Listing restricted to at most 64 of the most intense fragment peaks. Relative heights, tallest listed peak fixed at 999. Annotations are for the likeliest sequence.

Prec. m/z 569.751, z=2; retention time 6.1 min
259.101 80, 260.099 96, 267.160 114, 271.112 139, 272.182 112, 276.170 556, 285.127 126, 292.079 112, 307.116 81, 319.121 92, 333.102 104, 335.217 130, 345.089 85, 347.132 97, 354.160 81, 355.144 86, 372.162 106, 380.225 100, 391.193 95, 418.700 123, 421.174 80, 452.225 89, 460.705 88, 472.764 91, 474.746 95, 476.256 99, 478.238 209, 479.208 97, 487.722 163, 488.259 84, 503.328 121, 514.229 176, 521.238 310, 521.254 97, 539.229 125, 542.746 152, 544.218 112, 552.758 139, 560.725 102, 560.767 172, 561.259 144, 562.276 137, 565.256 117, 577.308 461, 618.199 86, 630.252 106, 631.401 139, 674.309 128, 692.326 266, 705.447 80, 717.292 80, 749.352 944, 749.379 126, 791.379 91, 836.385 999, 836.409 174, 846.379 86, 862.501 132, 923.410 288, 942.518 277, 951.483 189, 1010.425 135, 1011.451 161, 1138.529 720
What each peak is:
276.170  y2 +TR
391.193  y3 +D
478.238  y4 +S
577.308  y5 +V
692.326  y6 +D
749.352  y7 +G
836.385  y8 +S
418.700  y8^2
923.410  y9 +S
1010.425  y10 +S
674.309  y6-H2O
Top candidate: GASSSGDVSDTR
Certainty: 0.99
Calculated mass: 1137.4898 Da; Share of listed intensity explained: 38%; Cleavages seen: 9 of 11; Observed mass: 1137.487 Da; Residues the ladder does not order: G1-A2, T11-R12

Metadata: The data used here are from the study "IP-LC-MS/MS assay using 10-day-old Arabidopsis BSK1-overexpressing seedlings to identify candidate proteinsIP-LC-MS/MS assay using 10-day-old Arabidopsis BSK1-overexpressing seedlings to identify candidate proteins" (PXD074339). The material is from Arabidopsis thaliana. Seedling proteins extracted in sucrose/Tris buffer, anti-GFP magnetic bead immunoprecipitation, DTT reduction, iodoacetamide alkylation, trypsin digestion; Easy-nLC 1200 coupled to timsTOF Pro LC-MS/MS. The sample: material: seedlings; time: 10 days; extract: anti-GFP immunoprecipitation. The digest was prepared with trypsin. Acquired on timsTOF Pro with CID.